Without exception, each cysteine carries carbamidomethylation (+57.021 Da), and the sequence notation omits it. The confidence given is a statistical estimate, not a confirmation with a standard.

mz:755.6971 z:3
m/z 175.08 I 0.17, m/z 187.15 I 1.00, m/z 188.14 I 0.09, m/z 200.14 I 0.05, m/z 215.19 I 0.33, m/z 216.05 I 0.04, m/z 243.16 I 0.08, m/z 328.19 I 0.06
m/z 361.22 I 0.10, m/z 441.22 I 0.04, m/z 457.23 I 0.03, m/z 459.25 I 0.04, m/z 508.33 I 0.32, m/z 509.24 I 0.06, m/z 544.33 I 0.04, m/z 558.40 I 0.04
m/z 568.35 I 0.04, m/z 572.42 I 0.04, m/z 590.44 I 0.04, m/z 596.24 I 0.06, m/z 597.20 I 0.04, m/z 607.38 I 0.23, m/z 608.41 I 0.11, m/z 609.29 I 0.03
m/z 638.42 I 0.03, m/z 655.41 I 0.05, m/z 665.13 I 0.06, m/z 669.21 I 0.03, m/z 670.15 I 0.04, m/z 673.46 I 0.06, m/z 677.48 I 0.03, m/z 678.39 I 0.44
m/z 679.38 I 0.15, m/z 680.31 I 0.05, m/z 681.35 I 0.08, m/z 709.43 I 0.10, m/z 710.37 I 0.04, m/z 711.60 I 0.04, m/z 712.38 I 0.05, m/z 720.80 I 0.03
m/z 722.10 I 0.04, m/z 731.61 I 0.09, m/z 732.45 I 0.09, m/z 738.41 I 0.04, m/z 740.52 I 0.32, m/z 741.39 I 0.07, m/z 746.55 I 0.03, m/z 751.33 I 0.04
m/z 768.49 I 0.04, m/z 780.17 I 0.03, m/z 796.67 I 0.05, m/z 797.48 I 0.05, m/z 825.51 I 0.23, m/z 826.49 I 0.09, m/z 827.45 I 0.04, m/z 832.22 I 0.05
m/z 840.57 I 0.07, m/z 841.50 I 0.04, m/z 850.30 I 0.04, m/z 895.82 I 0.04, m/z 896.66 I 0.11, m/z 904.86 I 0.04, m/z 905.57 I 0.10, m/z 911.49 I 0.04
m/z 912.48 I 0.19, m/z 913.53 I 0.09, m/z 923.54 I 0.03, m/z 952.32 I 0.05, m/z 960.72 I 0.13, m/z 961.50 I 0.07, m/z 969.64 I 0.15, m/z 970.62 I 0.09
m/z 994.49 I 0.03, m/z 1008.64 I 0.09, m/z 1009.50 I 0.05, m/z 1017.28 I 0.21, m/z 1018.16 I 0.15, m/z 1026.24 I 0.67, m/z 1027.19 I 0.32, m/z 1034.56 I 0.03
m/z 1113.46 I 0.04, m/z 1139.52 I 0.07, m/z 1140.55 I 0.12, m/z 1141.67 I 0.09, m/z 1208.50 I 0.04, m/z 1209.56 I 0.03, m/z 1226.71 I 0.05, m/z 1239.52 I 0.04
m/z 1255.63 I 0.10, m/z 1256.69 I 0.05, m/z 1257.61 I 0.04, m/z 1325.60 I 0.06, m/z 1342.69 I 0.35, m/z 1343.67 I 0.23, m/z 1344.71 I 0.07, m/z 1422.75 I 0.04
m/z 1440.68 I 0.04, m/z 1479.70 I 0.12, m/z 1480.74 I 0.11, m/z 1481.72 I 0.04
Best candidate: TILEESLHSDNNSFAVFADR, probability 99%
PTMs: none
Fragment matches: y(1) (175.08), a(2) (187.15), b(2) (215.19), b(3) (328.19), y(3) (361.22), b(4) (457.23), y(4) (508.33), y(4) iso1 (509.24), a(5) (558.40), b(5)-H2O (568.35), y(5) (607.38), y(5) iso1 (608.41), b(6)-H2O (655.41), b(6) (673.46), b(12) 2+ (677.48), y(6) (678.39), y(6) iso1 (679.38), y(13)-H2O 2+ (731.61), y(13) 2+ (740.52), b(7)-H2O (768.49), y(7) (825.51), y(7) iso1 (826.49), y(15) 2+ (840.57), y(16) 2+ (904.86), y(8) (912.48), y(8) iso1 (913.53), b(8) (923.54), y(17)-H2O 2+ (960.72), y(17) 2+ (969.64), y(18) 2+ (1026.24), y(10) (1140.55), y(10) iso1 (1141.67), y(11) (1255.63), y(11) iso1 (1256.69), y(12) (1342.69), y(12) iso1 (1343.67), b(13) (1440.68), y(13) (1479.70), y(13) iso1 (1480.74)

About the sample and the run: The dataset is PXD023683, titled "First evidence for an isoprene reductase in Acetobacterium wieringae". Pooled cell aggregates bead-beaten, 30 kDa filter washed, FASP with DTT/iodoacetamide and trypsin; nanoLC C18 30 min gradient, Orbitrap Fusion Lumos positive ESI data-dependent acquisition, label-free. Recorded for this sample: organism: enrichment culture (Acetobacterium wieringae and Comamonas sp.); material: cells; medium: H2/bicarbonate minimal medium; treatment: isoprene; time: 10 days. Protease used: trypsin. Fragmentation by HCD; spectra measured on Orbitrap Fusion Lumos. The fragment scans are low resolution (about ±0.5 m/z).